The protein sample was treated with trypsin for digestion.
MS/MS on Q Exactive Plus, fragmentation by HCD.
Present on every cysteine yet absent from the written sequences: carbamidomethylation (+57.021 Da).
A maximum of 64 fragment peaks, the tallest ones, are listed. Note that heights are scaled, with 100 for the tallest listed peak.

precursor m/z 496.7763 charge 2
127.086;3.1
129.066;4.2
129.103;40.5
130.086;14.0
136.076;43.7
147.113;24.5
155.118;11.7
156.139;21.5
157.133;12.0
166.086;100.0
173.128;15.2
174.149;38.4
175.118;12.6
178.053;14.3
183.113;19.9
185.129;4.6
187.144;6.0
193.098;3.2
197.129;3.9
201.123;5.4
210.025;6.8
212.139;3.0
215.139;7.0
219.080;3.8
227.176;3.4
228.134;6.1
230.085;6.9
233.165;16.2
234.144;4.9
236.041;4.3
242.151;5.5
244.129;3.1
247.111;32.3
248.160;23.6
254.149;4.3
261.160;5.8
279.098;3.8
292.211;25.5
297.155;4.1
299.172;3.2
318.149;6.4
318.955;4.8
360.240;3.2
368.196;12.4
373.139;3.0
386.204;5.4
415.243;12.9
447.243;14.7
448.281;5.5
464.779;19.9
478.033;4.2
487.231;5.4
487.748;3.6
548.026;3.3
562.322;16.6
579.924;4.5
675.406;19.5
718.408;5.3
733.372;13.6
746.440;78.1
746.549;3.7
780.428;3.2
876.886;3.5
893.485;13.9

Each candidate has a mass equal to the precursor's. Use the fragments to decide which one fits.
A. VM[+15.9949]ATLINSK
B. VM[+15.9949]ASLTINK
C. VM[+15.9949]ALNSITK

C

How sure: 99%
What each peak is:
mz,ion
129.103,y1-H2O
130.086,y1-NH3
147.113,y1
183.113,b2-CH4SO
247.111,b2
248.160,y2
254.149,b3-CH4SO
299.172,internal ALN
318.149,b3
386.204,internal ALNS
415.243,y8-CH4SO^2
447.243,y8^2
448.281,y4
464.779,precursor-CH4SO^2
562.322,y5
675.406,y6
746.440,y7
893.485,y8